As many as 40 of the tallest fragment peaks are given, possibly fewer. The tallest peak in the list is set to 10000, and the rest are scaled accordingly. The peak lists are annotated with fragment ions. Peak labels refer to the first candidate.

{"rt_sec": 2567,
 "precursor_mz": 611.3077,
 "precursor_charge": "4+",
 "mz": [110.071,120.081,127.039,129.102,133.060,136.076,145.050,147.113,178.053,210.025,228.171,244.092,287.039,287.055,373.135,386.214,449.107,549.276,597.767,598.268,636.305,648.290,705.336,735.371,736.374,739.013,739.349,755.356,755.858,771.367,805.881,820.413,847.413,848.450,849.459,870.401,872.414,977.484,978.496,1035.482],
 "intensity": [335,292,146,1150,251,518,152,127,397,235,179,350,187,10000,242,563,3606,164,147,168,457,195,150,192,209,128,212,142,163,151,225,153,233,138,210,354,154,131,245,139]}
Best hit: no peptide assigned

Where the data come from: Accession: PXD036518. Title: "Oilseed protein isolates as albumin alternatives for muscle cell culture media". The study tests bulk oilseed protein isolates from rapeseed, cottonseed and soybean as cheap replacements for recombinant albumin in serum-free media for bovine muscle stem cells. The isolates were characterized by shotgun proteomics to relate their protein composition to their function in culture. Sample conditions: organism: Brassica napus; material: rapeseed protein isolate; extract: alkaline extraction, acid precipitation, soluble at pH 7.2, ultrafiltration 3 kDa. For digestion, trypsin was used. The instrument in this experiment was Orbitrap Exploris 480; ions were fragmented by HCD.